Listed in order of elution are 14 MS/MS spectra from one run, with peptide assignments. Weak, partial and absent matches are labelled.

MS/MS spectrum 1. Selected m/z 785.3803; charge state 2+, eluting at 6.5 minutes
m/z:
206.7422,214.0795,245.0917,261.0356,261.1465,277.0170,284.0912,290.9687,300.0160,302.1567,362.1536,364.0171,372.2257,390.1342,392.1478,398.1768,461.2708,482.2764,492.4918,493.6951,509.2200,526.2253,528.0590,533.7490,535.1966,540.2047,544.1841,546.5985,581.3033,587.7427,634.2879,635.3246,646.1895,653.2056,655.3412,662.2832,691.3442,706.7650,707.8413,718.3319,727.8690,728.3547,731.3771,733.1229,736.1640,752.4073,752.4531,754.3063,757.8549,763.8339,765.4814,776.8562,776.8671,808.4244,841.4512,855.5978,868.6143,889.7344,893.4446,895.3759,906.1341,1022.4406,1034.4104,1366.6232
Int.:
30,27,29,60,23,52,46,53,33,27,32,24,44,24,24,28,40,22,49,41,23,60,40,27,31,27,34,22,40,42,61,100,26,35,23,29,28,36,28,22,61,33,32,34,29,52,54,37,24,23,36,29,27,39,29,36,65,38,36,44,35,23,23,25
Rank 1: DGQPGAKGEPGDTGVKG
Confidence: high, 90%
Matched intensity: 16%
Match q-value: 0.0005
Organism: Mus musculus
Fragment ions: {"461.2708": "y5", "635.3246": "y14²⁺", "727.8690": "y16²⁺", "526.2253": "b6", "1366.6232": "b15", "284.0912": "b3-NH3", "776.8671": "parent-NH3²⁺"}

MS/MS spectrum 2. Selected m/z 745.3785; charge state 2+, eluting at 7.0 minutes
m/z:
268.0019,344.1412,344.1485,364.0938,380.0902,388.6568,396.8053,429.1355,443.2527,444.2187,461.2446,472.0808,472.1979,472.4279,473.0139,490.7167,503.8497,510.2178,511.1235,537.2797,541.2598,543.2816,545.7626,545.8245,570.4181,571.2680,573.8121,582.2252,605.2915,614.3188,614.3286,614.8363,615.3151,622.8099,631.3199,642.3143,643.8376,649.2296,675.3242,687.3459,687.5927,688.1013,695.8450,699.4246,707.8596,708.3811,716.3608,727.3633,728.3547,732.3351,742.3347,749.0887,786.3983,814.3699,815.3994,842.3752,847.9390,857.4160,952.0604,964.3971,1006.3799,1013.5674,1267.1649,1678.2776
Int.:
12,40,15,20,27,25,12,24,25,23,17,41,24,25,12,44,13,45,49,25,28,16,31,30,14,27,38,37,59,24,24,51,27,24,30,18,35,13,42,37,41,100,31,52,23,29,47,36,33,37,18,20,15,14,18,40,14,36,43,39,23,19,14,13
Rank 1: VEDVQSKVKGNTEG
Confidence: high, 90%
Matched intensity: 16%
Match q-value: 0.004
Organism: Mus musculus
Fragment ions: {"605.2915": "y6", "573.8121": "y11²⁺", "631.3199": "y12²⁺", "695.8450": "y13²⁺", "344.1485": "b3", "571.2680": "b5", "786.3983": "b7", "1013.5674": "b9", "707.8596": "b13²⁺", "622.8099": "y12-NH3²⁺", "543.2816": "a5"}

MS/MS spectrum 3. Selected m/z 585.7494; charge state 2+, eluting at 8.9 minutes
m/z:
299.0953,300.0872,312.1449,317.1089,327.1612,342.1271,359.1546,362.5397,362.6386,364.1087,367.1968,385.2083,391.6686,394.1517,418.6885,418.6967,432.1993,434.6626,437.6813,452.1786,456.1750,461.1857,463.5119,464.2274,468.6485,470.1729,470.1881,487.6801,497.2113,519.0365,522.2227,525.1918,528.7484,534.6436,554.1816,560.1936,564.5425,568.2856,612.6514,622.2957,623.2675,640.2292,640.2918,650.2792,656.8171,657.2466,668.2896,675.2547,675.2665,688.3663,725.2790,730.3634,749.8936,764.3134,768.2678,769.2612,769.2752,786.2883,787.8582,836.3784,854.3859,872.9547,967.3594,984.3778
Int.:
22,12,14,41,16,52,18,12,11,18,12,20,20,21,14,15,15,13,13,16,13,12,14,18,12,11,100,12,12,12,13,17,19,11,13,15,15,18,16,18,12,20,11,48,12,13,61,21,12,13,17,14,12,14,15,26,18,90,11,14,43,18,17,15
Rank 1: DSNPEDQPTPA
Confidence: high, 90%
Matched intensity: 41%
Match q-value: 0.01
Organism: Mus musculus
Fragment ions: {"385.2083": "y4", "854.3859": "y8", "317.1089": "b3", "786.2883": "b7", "367.1968": "y4-H2O", "836.3784": "y8-H2O", "299.0953": "b3-H2O", "525.1918": "b5-H2O", "769.2612": "b7-NH3", "967.3594": "b9-NH3", "342.1271": "int PED", "456.1750": "int NPED", "470.1881": "int PEDQ", "668.2896": "int PEDQPT"}

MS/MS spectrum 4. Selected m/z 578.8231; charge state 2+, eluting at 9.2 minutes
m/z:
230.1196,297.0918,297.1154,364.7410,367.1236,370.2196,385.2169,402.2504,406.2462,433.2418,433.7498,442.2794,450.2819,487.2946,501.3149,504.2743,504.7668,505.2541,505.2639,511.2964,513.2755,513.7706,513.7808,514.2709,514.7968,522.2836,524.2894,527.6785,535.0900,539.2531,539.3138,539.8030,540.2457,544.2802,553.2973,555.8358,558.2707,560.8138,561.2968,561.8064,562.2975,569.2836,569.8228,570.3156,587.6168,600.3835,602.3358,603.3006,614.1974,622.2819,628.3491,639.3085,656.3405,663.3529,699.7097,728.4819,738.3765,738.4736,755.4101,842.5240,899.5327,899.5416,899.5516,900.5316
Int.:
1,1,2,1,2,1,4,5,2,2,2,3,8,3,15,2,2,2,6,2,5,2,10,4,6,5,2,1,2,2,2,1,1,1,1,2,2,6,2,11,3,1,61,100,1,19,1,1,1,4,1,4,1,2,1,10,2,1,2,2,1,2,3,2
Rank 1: QEGNKVVNRL
Confidence: very high, 99%
Matched intensity: 71%
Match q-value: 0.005
Fragment ions: {"402.2504": "y3", "501.3149": "y4", "600.3835": "y5", "728.4819": "y6", "364.7410": "y6²⁺", "842.5240": "y7", "899.5416": "y8", "450.2819": "y8²⁺", "514.7968": "y9²⁺", "656.3405": "b6", "755.4101": "b7", "513.2755": "b9²⁺", "385.2169": "y3-NH3", "297.1154": "b3-H2O", "539.2531": "b5-H2O", "540.2457": "b5-NH3", "639.3085": "b6-NH3", "738.3765": "b7-NH3", "504.2743": "b9-H2O²⁺", "504.7668": "b9-NH3²⁺", "569.8228": "parent-H2O²⁺", "570.3156": "parent-NH3²⁺", "370.2196": "int VNR"}

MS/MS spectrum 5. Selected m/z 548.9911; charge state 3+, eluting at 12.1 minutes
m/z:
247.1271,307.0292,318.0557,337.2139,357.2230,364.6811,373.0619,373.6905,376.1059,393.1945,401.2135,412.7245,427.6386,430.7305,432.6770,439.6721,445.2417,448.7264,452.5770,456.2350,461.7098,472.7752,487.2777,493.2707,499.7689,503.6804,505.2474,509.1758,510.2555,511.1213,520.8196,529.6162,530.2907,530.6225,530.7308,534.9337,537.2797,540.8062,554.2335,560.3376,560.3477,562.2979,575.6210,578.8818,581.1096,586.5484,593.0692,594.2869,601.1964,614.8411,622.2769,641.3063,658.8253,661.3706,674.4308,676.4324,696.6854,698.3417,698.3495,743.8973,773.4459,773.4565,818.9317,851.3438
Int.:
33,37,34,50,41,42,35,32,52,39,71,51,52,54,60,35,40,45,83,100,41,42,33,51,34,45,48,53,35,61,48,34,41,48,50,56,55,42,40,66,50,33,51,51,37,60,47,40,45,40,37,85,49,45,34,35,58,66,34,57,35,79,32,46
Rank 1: TSKGDKELLIGKEKV
Confidence: low, 60%
Runners-up: none of these (low, 40%)
Fragment ions: {"560.3376": "y5", "337.2139": "y6²⁺", "373.6905": "b7²⁺", "364.6811": "b7-H2O²⁺"}

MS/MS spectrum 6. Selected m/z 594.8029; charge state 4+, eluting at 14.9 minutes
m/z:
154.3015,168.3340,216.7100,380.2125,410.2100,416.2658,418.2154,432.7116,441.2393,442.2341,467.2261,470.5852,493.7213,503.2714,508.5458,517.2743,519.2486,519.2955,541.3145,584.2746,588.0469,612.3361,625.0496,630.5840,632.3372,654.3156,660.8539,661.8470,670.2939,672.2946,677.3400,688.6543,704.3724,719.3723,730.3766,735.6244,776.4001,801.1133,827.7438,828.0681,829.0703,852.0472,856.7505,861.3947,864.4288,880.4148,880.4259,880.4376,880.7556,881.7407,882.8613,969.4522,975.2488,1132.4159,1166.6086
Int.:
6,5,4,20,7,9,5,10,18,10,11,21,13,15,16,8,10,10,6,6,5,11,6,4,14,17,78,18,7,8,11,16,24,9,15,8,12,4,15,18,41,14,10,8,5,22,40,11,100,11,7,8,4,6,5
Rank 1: STSRSLYSSSPGGAYVTRSSAVR
Confidence: high, 90%
Matched intensity: 24%
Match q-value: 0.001
Organism: Mus musculus
Fragment ions: {"519.2955": "y5", "1166.6086": "y11", "612.3361": "y12²⁺", "660.8539": "y13²⁺", "704.3724": "y14²⁺", "519.2486": "b5", "632.3372": "b6", "969.4522": "b9", "380.2125": "y7-NH3²⁺", "864.4288": "b8-H2O", "432.7116": "b8-H2O²⁺"}

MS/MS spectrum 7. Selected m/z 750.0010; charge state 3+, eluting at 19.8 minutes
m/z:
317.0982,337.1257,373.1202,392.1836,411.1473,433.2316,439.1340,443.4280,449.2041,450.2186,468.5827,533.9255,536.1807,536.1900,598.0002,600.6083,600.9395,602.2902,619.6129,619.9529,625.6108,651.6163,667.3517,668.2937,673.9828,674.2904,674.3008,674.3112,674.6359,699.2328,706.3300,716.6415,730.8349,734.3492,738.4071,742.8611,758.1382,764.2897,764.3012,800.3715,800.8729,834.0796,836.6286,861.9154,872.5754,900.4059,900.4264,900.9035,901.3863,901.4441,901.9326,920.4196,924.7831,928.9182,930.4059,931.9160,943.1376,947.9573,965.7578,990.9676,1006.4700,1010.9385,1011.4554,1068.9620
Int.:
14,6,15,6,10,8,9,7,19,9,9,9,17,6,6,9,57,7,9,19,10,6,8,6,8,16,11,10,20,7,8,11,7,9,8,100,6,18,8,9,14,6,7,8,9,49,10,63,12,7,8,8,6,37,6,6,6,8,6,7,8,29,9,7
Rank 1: LDYGPCDPPSNSQELKGQYH
Confidence: high, 90%
Matched intensity: 43%
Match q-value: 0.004
Organism: Mus musculus
Fragment ions: {"602.2902": "y10²⁺", "742.8611": "y13²⁺", "800.3715": "y14²⁺", "900.4059": "y16²⁺", "928.9182": "y17²⁺", "619.6129": "y17³⁺", "392.1836": "b3", "449.2041": "b4", "764.2897": "b7", "734.3492": "y13-NH3²⁺", "373.1202": "int GPCD", "619.9529": "y17³⁺ 13C", "800.8729": "y14²⁺ 13C", "900.9035": "y16²⁺ 13C"}

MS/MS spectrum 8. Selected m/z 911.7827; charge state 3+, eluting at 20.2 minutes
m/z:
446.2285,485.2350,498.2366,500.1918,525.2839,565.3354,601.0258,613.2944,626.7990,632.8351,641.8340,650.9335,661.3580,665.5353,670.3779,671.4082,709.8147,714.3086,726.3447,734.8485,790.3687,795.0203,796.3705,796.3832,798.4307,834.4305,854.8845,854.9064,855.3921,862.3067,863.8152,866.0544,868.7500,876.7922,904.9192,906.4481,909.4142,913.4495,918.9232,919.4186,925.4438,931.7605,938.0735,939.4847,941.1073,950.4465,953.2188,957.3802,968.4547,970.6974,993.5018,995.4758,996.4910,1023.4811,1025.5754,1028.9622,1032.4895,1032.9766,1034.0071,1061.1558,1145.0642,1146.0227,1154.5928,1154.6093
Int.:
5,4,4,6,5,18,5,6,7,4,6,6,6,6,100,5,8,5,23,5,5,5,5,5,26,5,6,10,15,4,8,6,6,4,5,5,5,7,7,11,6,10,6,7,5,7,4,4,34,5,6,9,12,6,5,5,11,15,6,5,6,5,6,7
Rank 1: LPEQAQEQAQEQAQEQVQPKPLES
Confidence: high, 90%
Matched intensity: 35%
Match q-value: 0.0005
Organism: Mus musculus
Fragment ions: {"670.3779": "y6", "798.4307": "y7", "1025.5754": "y9", "1154.6093": "y10", "641.8340": "y11²⁺", "1034.0071": "y18²⁺", "796.3832": "b7", "995.4758": "b9", "1145.0642": "b20²⁺", "632.8351": "y11-H2O²⁺", "906.4481": "b8-H2O", "485.2350": "int QEQV", "565.3354": "int PKPLE"}

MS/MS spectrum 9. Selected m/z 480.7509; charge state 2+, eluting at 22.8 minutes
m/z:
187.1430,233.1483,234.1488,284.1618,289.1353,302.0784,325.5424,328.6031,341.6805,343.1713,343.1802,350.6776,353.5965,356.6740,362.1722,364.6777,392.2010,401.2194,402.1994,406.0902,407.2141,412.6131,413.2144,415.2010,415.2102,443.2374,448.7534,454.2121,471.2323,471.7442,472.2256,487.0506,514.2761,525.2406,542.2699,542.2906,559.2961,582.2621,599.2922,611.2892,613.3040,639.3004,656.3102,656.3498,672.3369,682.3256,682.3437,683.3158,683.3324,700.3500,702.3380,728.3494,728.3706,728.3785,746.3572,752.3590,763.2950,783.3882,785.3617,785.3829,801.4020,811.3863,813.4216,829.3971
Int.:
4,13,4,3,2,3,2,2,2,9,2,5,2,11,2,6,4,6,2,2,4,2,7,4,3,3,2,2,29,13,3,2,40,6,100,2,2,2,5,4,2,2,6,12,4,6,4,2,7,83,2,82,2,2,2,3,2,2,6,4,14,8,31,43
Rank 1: RGEQAWTL
Confidence: very high, 98%
Matched intensity: 71%
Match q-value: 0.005
Organism: Mus musculus
Fragment ions: {"233.1483": "y2", "343.1713": "b3", "471.2323": "b4", "542.2699": "b5", "728.3494": "b6", "364.6777": "b6²⁺", "829.3971": "b7", "415.2010": "b7²⁺", "401.2194": "y3-H2O", "525.2406": "b5-NH3", "811.3863": "b7-H2O", "443.2374": "a4", "514.2761": "a5", "700.3500": "a6", "801.4020": "a7", "471.7442": "parent-H2O²⁺", "234.1488": "y2 13C"}

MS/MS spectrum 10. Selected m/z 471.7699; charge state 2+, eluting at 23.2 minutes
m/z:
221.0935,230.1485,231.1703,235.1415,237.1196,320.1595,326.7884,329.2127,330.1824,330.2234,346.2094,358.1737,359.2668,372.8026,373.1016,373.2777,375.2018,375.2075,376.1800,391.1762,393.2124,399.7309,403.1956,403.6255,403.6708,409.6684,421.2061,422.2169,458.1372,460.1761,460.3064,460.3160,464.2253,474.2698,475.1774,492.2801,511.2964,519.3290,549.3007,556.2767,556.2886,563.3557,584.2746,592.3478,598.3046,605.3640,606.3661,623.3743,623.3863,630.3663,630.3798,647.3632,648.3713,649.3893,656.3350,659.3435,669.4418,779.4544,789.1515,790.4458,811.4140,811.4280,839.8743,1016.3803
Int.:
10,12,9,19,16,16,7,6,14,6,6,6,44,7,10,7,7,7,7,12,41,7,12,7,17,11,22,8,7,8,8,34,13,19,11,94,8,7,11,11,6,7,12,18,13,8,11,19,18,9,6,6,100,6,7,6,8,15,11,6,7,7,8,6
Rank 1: YGVYTKVI
Confidence: very high, 99%
Matched intensity: 20%
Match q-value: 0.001
Organism: Mus musculus
Fragment ions: {"231.1703": "y2", "359.2668": "y3", "460.3160": "y4", "623.3743": "y5", "779.4544": "y7", "221.0935": "b2", "320.1595": "b3", "584.2746": "b5", "811.4280": "b7", "605.3640": "y5-H2O", "556.2767": "a5"}

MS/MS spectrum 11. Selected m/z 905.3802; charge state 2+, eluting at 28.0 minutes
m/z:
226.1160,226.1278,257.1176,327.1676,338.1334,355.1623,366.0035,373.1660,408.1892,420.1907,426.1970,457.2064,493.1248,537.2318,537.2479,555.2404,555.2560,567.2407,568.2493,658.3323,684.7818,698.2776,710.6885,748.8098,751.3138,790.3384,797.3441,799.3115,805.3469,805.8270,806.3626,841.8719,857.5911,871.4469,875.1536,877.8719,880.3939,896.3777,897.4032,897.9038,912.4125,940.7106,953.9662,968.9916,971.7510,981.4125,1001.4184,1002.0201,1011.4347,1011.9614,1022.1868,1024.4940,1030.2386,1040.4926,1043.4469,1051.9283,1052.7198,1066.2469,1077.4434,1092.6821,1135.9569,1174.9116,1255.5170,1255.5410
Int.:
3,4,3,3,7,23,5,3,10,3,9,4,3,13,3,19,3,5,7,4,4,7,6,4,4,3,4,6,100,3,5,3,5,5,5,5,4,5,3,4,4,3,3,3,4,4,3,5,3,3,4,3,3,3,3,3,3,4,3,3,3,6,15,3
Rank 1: EAPQEPDPFTYDYHT
Confidence: very high, 99%
Matched intensity: 55%
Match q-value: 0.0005
Organism: Mus musculus
Fragment ions: {"420.1907": "y3", "698.2776": "y5", "799.3115": "y6", "1043.4469": "y8", "1255.5170": "y10", "805.3469": "y13²⁺", "426.1970": "b4", "555.2404": "b5", "1011.4347": "b9", "408.1892": "b4-H2O", "537.2318": "b5-H2O", "896.3777": "parent-H2O²⁺", "355.1623": "int PQE", "457.2064": "int PDPF", "567.2407": "int PQEPD"}

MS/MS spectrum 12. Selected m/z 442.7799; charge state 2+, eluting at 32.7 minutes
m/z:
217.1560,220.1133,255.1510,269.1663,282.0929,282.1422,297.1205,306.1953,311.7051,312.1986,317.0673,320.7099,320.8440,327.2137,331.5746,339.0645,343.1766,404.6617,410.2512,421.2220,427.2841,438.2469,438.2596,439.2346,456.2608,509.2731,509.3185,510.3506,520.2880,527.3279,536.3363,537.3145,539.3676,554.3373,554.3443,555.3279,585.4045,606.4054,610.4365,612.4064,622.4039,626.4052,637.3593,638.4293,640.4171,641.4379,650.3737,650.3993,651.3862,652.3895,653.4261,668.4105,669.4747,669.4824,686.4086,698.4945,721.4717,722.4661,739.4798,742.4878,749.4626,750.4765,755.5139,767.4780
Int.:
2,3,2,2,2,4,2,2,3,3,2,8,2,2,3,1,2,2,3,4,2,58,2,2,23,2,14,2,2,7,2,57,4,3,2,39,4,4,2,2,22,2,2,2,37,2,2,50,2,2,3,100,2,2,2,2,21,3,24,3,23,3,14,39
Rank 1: EGLRVLVV
Confidence: very high, 99%
Matched intensity: 76%
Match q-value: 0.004
Organism: Mus musculus
Fragment ions: {"217.1560": "y2", "585.4045": "y5", "698.4945": "y6", "755.5139": "y7", "456.2608": "b4", "555.3279": "b5", "668.4105": "b6", "767.4780": "b7", "282.1422": "b3-H2O", "438.2469": "b4-H2O", "439.2346": "b4-NH3", "537.3145": "b5-H2O", "650.3993": "b6-H2O", "651.3862": "b6-NH3", "749.4626": "b7-H2O", "527.3279": "a5", "640.4171": "a6", "739.4798": "a7", "327.2137": "int GLR"}

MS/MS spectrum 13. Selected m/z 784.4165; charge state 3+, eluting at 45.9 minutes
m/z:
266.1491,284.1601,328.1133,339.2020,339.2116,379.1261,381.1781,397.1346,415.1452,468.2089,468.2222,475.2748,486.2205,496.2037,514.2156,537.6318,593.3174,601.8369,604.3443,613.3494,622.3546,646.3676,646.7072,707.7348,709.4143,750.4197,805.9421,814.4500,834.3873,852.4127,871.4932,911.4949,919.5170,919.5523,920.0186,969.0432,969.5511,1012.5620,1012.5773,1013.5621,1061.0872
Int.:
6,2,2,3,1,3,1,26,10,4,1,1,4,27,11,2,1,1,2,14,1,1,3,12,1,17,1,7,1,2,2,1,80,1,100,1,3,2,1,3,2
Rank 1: DDPSVPLQPVTPLQLFEGRRS
Confidence: high, 90%
Matched intensity: 88%
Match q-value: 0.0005
Fragment ions: {"475.2748": "y4", "601.8369": "y10²⁺", "750.4197": "y13²⁺", "814.4500": "y14²⁺", "919.5170": "y16²⁺", "969.0432": "y17²⁺", "1012.5620": "y18²⁺", "1061.0872": "y19²⁺", "707.7348": "y19³⁺", "328.1133": "b3", "415.1452": "b4", "514.2156": "b5", "852.4127": "b8", "593.3174": "y10-NH3²⁺", "805.9421": "y14-NH3²⁺", "397.1346": "b4-H2O", "496.2037": "b5-H2O", "834.3873": "b8-H2O", "486.2205": "a5", "266.1491": "int PSV-H2O", "284.1601": "int PSV", "339.2020": "int PLQ", "622.3546": "int PSVPLQ", "920.0186": "y16²⁺ 13C"}

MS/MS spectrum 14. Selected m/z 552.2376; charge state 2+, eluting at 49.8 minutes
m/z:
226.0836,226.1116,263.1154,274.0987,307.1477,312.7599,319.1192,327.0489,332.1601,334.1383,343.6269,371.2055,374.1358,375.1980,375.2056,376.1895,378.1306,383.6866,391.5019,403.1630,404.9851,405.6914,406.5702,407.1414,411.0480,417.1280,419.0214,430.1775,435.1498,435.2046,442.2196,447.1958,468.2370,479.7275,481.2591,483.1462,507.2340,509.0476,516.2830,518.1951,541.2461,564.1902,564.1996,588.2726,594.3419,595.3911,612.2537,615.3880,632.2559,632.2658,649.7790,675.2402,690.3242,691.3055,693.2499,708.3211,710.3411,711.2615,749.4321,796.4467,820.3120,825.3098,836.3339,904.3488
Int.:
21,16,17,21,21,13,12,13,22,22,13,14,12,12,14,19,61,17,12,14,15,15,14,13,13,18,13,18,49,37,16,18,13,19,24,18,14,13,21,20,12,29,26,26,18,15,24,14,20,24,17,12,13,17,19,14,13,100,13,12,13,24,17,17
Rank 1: DDFGEFNLF
Confidence: high, 90%
Matched intensity: 28%
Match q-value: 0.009
Organism: Mus musculus
Fragment ions: {"378.1306": "b3", "435.1498": "b4", "564.1902": "b5", "711.2615": "b6", "825.3098": "b7", "375.2056": "y3-H2O", "376.1895": "y3-NH3", "708.3211": "y6-H2O", "693.2499": "b6-H2O", "334.1383": "int FGE"}

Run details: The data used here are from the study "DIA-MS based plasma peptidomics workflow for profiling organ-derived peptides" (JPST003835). Species sampled: Mus musculus. Sample details: material: plasma; extract: endogenous peptide extract. Which protease was used? None; the peptides were measured undigested. These spectra were measured on timsTOF HT.